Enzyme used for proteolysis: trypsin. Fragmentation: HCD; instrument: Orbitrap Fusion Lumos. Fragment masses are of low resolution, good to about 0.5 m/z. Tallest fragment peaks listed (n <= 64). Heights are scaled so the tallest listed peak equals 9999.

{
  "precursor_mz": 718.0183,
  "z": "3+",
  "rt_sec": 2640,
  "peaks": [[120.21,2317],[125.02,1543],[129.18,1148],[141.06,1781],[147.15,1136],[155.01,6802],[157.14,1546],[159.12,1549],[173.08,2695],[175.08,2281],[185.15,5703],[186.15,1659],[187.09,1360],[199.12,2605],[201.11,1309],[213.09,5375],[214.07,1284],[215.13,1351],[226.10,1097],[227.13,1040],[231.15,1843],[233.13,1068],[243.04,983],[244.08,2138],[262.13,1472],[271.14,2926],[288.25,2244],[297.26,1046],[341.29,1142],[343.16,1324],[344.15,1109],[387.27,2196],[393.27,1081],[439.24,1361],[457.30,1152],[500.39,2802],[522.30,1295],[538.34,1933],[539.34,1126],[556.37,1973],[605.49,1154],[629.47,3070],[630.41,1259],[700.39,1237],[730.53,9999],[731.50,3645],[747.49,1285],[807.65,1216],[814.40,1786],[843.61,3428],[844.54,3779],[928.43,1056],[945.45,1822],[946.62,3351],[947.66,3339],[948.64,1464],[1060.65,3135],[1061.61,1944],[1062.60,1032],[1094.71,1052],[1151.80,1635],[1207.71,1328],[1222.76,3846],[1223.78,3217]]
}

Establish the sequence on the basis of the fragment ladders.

Precursor m/z = 718.0183, charge = 3+, neutral mass = 2151.033 Da.

y ladder, read from the C-terminal end, beginning with water plus a proton (19.018):
y1 175.08: +156.06 = R
y2 288.25: +113.17 = L/I
y3 387.27: +99.02 = V
y4 500.39: +113.12 = L/I
y5 629.47: +129.08 = E
y6 730.53: +101.06 = T
y7 843.61: +113.08 = L/I
y8 946.62: +103.01 = C
y9 1060.65: +114.03 = N
y10 1207.71: +147.06 = F
How far from the last y ion to MH+? 944.33 = a gap, not read here

b series, N-terminal end first, starting from the mass of a proton (1.007):
b2 244.08: +243.07 = maybe D + K/Q, or E + N, or G + W, or R + S; order not shown
b3 343.16: +99.08 = V
b4 457.30: +114.14 = N
b5 556.37: +99.07 = V
b7 814.40: +258.03 = a mass that would fit E + E
b8 945.45: +131.05 = M

Together the steps give {243.07}VNV{258.03}MFNCLTELVLR, with each open stretch written as its mass. Leu and Ile weigh the same, so both are written L.

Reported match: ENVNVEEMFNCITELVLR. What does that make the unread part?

243.07 Da is EN, whose residues add up to 243.086.
258.03 Da is EE, whose residues add up to 258.085.
Peptide mass: 2151.034 Da (calculated).

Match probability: 99%
Assignments: 120.21 is F immonium, 157.14 is y1-H2O, 175.08 is y1, 226.10 is b2-H2O, 244.08 is b2, 288.25 is y2, 343.16 is b3, 387.27 is y3, 439.24 is b4-H2O, 457.30 is b4, 500.39 is y4, 556.37 is b5, 629.47 is y5, 630.41 is y5 isotope, 730.53 is y6, 731.50 is y6 isotope, 814.40 is b7, 843.61 is y7, 928.43 is b8-NH3, 945.45 is b8, 946.62 is y8, 1060.65 is y9, 1061.61 is y9 isotope, 1207.71 is y10